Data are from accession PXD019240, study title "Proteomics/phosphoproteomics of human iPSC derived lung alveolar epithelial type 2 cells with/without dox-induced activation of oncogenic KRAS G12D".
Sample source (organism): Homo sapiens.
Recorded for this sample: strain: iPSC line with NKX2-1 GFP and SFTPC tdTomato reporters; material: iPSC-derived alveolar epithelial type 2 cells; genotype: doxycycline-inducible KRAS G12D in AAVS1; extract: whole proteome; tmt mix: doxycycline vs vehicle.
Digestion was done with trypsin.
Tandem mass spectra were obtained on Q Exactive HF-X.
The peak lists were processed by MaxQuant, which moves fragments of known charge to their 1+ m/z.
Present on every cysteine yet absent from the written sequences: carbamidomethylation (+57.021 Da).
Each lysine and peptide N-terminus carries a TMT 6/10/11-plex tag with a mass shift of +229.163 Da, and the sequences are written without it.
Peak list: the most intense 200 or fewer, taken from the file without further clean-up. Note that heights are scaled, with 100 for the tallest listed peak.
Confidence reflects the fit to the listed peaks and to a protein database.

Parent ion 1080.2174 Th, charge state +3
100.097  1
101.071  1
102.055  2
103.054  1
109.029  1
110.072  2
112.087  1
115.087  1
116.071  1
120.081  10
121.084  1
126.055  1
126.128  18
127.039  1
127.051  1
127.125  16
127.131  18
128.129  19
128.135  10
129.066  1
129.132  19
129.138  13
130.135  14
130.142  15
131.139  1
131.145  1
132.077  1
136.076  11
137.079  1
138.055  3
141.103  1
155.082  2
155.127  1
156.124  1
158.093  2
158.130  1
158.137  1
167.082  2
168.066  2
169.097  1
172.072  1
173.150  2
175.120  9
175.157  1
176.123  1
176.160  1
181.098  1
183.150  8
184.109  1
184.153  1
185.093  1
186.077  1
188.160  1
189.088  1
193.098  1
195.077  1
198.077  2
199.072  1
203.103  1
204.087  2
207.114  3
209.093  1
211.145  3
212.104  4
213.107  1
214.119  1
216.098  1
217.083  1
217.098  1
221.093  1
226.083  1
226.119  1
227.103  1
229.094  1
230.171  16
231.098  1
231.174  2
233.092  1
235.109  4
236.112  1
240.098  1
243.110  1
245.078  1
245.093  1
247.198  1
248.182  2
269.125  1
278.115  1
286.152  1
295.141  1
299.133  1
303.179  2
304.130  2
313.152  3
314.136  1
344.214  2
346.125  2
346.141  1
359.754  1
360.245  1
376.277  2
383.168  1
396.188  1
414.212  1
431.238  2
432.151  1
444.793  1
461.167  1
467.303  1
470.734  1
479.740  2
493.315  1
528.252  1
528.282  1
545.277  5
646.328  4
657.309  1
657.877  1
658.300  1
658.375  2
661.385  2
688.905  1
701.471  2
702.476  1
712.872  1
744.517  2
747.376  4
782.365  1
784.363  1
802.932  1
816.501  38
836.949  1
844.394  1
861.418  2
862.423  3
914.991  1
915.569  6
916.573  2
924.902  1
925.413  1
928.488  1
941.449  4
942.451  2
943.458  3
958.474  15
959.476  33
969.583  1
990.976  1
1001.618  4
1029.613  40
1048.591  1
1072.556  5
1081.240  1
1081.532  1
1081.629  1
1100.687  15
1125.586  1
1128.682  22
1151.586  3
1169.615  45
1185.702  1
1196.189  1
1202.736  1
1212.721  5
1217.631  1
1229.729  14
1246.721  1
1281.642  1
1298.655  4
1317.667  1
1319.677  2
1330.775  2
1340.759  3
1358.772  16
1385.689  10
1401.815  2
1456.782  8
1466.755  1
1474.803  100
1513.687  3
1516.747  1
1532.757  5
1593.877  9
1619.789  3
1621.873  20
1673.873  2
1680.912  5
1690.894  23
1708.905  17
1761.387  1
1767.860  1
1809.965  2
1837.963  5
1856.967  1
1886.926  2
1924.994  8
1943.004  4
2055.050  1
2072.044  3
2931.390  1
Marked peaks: 175.120 (y1 +R) | 303.179 (y2 +Q) | 431.238 (y3 +Q) | 545.277 (y4 +N) | 646.328 (y5 +T) | 747.376 (y6 +T) | 861.418 (y7 +N) | 958.474 (y8 +P) | 479.740 (y8²⁺) | 344.214 (b1 +N) | 701.471 (b2 +K) | 816.501 (b3 +D) | 915.569 (b4 +V) | 1029.613 (b5 +N) | 1128.682 (b6 +V) | 1229.729 (b7 +T) | 1358.772 (b8 +E) | 158.093 (y1-NH3) | 286.152 (y2-NH3) | 414.212 (y3-NH3) | 528.252 (y4-NH3) | 844.394 (y7-NH3) | 941.449 (y8-NH3) | 470.734 (y8-H2O²⁺) | 1151.586 (y10-NH3) | 1340.759 (b8-H2O) | 1456.782 (b9-NH3) | 1001.618 (a5) | 1100.687 (a6) | 1330.775 (a8) | 295.141 (internal PNT-H2O) | 313.152 (internal PNT) | 314.136 (internal SEP) | 346.125 (internal TED) | 101.071 (immonium Q) | 102.055 (immonium E) | 112.087 (immonium R-NH3) | 120.081 (immonium F) | 230.171 (whole tag) | 126.128 (reporter ion) | 127.125 (reporter ion) | 127.131 (reporter ion) | 128.129 (reporter ion) | 128.135 (reporter ion) | 129.132 (reporter ion) | 129.138 (reporter ion) | 130.135 (reporter ion) | 130.142 (reporter ion) | 131.139 (reporter ion) | 131.145 (reporter ion) | 121.084 (immonium F iso1) | 176.123 (y1 iso1) | 231.174 (whole tag iso1) | 702.476 (b2 iso1) | 916.573 (b4 iso1) | 942.451 (y8-NH3 iso1)
Best candidate: NKDVNVTEDFSFSEPLPNTTNQQR [99%]
Mods: only the fixed ones
Precursor mass error: -0.1 ppm
Explained intensity: 48%
Backbone bonds with an ion: 16 of 23
Order taken from the database: D9-L16